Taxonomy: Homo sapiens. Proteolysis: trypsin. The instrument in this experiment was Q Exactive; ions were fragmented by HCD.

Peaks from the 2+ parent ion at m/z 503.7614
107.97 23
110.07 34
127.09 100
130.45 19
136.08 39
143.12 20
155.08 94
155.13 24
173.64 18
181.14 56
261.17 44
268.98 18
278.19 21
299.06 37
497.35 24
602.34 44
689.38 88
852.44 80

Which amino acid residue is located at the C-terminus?
Arginine (R).

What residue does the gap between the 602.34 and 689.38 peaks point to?
The gap amounts to 87.04; the matching residue is serine (S) at residue mass 87.03.

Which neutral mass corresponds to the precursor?
1005.508 Da, which is the difference m/z − 1.00728 multiplied by 2.

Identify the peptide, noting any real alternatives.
{"GPYSVQGHR(+6.02)": "98%"}

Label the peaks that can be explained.
127.09  a(2)
155.08  b(2)
689.38  y(6)
852.44  y(7)
181.14  y(1)
602.34  y(5)
136.08  imm. Y
110.07  imm. H